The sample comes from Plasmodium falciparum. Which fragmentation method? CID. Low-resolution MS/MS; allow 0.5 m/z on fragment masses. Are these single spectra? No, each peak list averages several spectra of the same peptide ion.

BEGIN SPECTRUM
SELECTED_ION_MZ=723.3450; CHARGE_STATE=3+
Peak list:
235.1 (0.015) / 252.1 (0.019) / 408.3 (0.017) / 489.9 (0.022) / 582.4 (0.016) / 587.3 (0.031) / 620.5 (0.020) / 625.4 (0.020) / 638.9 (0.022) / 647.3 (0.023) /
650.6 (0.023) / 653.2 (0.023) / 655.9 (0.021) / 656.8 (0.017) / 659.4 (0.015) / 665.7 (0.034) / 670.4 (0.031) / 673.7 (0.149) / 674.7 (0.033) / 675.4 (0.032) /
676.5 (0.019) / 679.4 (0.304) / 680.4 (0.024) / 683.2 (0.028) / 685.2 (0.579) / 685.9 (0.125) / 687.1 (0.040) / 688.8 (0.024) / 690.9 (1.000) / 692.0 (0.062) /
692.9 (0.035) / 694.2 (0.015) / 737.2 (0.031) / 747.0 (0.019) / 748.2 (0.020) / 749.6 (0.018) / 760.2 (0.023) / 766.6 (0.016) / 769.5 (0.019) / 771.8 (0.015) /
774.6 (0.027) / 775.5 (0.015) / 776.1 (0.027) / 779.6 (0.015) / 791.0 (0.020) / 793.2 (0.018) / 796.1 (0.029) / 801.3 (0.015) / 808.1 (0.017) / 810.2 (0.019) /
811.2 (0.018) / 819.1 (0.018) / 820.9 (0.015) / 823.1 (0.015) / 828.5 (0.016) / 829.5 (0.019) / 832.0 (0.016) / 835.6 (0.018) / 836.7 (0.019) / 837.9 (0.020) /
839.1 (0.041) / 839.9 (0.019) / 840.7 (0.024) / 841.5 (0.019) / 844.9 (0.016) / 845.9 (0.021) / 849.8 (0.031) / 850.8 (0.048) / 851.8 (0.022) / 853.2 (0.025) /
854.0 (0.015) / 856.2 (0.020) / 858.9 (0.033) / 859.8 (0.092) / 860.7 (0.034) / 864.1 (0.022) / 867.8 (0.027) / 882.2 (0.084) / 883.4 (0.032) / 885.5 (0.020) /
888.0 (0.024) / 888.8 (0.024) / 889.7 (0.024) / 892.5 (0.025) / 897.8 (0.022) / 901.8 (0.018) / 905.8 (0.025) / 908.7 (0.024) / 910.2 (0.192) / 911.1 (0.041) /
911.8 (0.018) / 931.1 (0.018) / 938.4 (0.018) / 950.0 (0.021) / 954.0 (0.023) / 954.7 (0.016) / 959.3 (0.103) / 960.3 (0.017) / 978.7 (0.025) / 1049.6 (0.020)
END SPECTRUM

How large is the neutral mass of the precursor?
2167.013 Da; that is (m/z − 1.00728) times 3.

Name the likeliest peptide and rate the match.
NHTVS(ph)LC(cam)NIAKDDIVFNK
Assignment confidence: good
Runners-up: NHT(ph)VSLC(cam)NIAKDDIVFNK, speculative

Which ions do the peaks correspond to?
690.9 precursor-H3PO4³⁺, 679.4 y17-H2O³⁺, 910.2 y16-H3PO4²⁺, 959.3 y16²⁺, 859.8 y15-H3PO4²⁺, 858.9 y14²⁺, 638.9 y11²⁺

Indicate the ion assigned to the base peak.
m/z 690.9 is due to precursor-H3PO4³⁺, that is, the whole peptide after loss of phosphoric acid.

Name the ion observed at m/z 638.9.
m/z 638.9 corresponds to y11²⁺, i.e. the last 11 residues (NIAKDDIVFNK), charge 2+.

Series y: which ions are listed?
y11, y14 and y16.